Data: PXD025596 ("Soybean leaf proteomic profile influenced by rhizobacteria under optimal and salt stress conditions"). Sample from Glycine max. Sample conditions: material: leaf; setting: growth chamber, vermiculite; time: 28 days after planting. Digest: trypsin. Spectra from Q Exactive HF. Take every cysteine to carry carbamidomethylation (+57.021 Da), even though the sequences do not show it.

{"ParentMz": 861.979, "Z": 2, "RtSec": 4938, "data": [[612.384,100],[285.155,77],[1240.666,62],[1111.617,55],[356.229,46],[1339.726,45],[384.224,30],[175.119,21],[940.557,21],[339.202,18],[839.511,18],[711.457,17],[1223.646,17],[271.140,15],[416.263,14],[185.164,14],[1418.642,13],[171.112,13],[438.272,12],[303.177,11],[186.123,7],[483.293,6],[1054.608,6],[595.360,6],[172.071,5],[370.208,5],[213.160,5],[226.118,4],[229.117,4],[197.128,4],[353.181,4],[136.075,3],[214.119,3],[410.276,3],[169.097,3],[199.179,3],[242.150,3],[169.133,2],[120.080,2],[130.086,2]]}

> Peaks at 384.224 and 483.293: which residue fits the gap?
With a residue mass of 99.068, valine (V) matches the gap of 99.069.

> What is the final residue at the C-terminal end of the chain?
R, that is, arginine.

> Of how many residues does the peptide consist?
Number of residues: 16.

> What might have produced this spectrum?
1) LGNVVEGNTQVPVIQR | 0.99

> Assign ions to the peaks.
175.12	y1
303.18	y2
416.26	y3
612.38	y5
711.46	y6
839.51	y7
940.56	y8
1054.61	y9
1111.62	y10
1240.67	y11
1339.73	y12
171.11	b2
285.16	b3
384.22	b4
483.29	b5
595.36	y5-NH3
1223.65	y11-NH3
356.23	a4
169.13	int(VP-CO)
172.07	int(GN)
185.16	int(VI-CO)
186.12	int(NV-CO)
197.13	int(VP)
213.16	int(VI)
214.12	int(NV)
229.12	int(VE)
242.15	int(IQ)
271.14	int(GNV)
370.21	int(GNVV)
438.27	int(PVIQ)